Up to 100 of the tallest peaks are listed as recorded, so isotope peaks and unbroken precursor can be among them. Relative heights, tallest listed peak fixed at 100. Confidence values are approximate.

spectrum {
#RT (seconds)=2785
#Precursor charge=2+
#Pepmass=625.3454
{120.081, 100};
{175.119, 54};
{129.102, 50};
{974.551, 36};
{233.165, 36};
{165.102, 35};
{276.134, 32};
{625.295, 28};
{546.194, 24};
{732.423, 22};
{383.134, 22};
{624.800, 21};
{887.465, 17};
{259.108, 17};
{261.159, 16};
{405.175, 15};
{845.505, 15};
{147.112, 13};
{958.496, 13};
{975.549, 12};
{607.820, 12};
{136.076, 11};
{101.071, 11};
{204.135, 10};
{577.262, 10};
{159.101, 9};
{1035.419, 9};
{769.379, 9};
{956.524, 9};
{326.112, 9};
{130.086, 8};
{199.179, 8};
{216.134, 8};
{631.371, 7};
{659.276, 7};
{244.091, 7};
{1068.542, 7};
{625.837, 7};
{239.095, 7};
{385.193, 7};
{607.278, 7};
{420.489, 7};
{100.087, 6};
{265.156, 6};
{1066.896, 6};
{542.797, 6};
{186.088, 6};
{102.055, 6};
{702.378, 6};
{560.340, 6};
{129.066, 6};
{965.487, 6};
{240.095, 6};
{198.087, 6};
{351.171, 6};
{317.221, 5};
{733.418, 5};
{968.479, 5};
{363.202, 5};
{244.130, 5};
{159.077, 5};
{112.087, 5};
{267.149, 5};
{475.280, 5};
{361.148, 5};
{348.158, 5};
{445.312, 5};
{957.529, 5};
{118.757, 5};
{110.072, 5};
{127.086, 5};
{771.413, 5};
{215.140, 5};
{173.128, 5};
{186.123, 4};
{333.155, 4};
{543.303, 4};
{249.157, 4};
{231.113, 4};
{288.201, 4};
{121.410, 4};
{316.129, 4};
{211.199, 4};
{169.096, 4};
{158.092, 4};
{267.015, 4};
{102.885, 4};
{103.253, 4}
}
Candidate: FQELTADKLGK
Estimated probability: 0.99
Mods: none
Formula: C56H92N14O18
Monoisotopic mass: 1248.6714 Da
Explained intensity: 39%
Bond coverage: 9 of 10
Taxon: Marchantia polymorpha
Order taken from the database: F1-Q2
Marked peaks:
- y1, 147.112
- y2, 204.135
- y3, 317.221
- y4, 445.312
- y5, 560.340
- y6, 631.371
- y7, 732.423
- y8, 845.505
- y9, 974.551
- b2, 276.134
- b3, 405.175
- y1-18, 129.102
- y1-17, 130.086
- y2-18, 186.123
- y10-18^2, 542.797
- b2-17, 259.108
- Imm-Q, 101.071
- Imm-E, 102.055
- Imm-F, 120.081
- y10-18^2 13C, 543.303
- y9 13C, 975.549

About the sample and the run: Biological source: Marchantia polymorpha. Sample conditions: run type: fraction series; material: thallus with rhizoids; pooled conditions: Tak-1, Tak-2, Mpfer-1, Mpmri-1; extract: strong cation exchange fractionation; fraction: SCX fraction 7. Proteins were cut into peptides with trypsin. Instrument: Q Exactive Plus (fragmentation by HCD).